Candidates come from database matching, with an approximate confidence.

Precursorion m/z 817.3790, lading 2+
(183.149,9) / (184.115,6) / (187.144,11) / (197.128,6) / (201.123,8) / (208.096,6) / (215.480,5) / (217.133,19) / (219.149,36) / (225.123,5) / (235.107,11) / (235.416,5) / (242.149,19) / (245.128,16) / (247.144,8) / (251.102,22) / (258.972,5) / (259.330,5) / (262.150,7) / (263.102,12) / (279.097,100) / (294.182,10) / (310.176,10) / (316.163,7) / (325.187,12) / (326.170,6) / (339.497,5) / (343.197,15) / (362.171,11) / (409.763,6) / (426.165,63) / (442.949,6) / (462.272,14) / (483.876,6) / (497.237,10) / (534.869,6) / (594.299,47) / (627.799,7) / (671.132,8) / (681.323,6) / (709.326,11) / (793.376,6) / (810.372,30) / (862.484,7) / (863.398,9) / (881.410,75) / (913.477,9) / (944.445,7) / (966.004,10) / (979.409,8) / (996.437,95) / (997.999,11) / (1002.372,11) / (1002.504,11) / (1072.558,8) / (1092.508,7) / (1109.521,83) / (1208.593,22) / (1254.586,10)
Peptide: YDFVIDATDNFASR, firm
Chemical formula: C73H104N18O25 | Monoisotopic mass: 1632.7420 Da | Precursor error: +0.9 ppm | Bonds covered: 9 of 13 | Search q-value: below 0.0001 | Protein match: Molybdopterin-synthase adenylyltransferase (thiF, Q8KEJ3) | Protein positions: 123-136 | Order not fixed by the main ion series: Y1-D2, N10-A12, S13-R14
Peak annotations: 219.149 = int(FV-CO), 235.107 = int(DF-CO), 247.144 = int(FV), 251.102 = a2, 262.150 = y2, 263.102 = int(DF), 279.097 = b2, 316.163 = y3-NH3, 362.171 = int(DFV), 426.165 = b3, 594.299 = y5, 709.326 = y6, 810.372 = y7, 863.398 = y8-H2O, 881.410 = y8, 979.409 = y9-NH3, 996.437 = y9, 1109.521 = y10, 1208.593 = y11

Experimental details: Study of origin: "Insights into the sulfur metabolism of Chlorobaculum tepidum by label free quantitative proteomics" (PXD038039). The sample derives from Chlorobaculum tepidum TLS. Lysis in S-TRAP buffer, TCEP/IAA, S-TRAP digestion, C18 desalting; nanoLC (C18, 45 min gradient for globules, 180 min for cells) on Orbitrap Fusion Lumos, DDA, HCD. Recorded for this sample: material: whole cell lysate; time: 20 hours post incubation. enzyme=trypsin. Fragmented by HCD.